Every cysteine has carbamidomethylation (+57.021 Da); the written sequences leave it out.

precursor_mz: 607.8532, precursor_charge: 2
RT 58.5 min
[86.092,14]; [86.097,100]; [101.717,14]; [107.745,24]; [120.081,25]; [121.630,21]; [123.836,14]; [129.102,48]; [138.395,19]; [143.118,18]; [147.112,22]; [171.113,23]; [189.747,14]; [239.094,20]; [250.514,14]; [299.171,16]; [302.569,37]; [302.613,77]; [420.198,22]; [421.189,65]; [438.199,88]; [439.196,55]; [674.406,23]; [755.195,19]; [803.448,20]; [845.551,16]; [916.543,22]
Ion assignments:
y1+ +K	147.112
y6+	674.406
y7+ +E	803.448
y8+ +L	916.543
b2+ +LG	171.113
b4+ +GA	299.171
y1-H2O+	129.102
a2+	143.118
L/I immonium	86.097
Interpretation: LGGALEDSLLVK
Match confidence: very likely, 90%
Could also be: nothing close
Modified residues: none | Elemental formula: C54H95N13O18 | Explained intensity: 34% | Cleavages seen: 5 of 11 | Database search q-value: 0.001 | Protein match: T-complex protein 1 subunit epsilon (ASPBRDRAFT_36852, A0A1L9V1G1) | Protein positions: 220-231 | Taxon: Aspergillus brasiliensis | Order not fixed by the main ion series: L1-G2, G3-A4, D7-V11

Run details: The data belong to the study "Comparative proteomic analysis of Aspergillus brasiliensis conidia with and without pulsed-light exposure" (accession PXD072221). Species of origin: Aspergillus brasiliensis CBS 101740. Conditions of this sample: strain: CBS 101740; material: conidia; treatment: untreated control; dose: 0 J/cm2. The digestion used trypsin. Data acquired on Q Exactive HF.